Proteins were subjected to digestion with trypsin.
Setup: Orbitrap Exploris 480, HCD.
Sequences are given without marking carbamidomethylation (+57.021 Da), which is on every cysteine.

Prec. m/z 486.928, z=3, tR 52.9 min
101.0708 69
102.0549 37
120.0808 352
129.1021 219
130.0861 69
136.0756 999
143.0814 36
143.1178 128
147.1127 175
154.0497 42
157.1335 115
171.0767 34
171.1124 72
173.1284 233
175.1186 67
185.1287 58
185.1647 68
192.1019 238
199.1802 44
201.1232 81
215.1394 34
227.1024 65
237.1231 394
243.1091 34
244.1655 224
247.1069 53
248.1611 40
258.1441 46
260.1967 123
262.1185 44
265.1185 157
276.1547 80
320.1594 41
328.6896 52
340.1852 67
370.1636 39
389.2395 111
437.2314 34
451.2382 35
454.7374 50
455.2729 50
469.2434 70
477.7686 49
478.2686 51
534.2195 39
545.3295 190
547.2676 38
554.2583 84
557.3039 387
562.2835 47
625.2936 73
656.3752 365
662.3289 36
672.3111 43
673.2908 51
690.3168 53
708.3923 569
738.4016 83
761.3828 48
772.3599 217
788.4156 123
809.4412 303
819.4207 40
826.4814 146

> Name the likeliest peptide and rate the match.
FNGQSVGIVANQPK
Estimated probability: 99%
Not ruled out: none

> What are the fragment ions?
immonium Q 101.0708, immonium F 120.0808, y1-H2O 129.1021, y1-NH3 130.0861, y1 147.1127, y2 244.1655, b2 262.1185, y6^2+ 328.6896, y4-NH3 469.2434, y5 557.3039, y6 656.3752, a7 662.3289, b7-H2O 672.3111, b7-NH3 673.2908, b7 690.3168, y8 826.4814

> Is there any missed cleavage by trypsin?
Zero missed sites.

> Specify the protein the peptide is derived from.
Propionyl-CoA carboxylase beta chain (BT_1686, Q8A739, Bacteroides thetaiotaomicron), residues 317 to 330; it is shared, with other genes numbering 7.

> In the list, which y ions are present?
y1, y2, y5, y6 and y8.

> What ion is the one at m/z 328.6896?
You are looking at y6^2+ at m/z 328.6896, which corresponds to the last 6 residues (VANQPK), charge 2+.